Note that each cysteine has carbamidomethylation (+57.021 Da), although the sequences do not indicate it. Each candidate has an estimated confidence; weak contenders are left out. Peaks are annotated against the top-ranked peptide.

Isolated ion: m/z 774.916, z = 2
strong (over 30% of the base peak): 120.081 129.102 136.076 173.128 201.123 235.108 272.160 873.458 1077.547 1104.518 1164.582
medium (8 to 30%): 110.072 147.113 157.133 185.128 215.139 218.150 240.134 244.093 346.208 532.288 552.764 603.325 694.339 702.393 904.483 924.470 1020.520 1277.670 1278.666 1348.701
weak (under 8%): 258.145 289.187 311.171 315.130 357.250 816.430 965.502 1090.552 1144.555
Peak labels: 120.081 Imm-F, 129.102 y1-H2O, 147.113 y1, 157.133 int AL-CO, 173.128 a2, 185.128 int AL, 201.123 b2, 218.150 y2, 240.134 int LSG-H2O, 258.145 int LSG, 272.160 b3, 289.187 y3, 346.208 y4, 532.288 y5, 603.325 y6, 702.393 y7, 816.430 y8, 873.458 y9, 1020.520 y10, 1077.547 y11, 1164.582 y12, 1277.670 y13, 1278.666 y13 M+1, 1348.701 y14
Sequence: TVALSGFGNVAWGAAK, probability 0.75 / TVAISGFGNVAWGAAK, probability 0.25
Mass alone cannot separate the I and L versions.
Precursor neutral mass: 1547.817 Da

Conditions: Digestion: trypsin. Mass spectrometer: Q Exactive HF.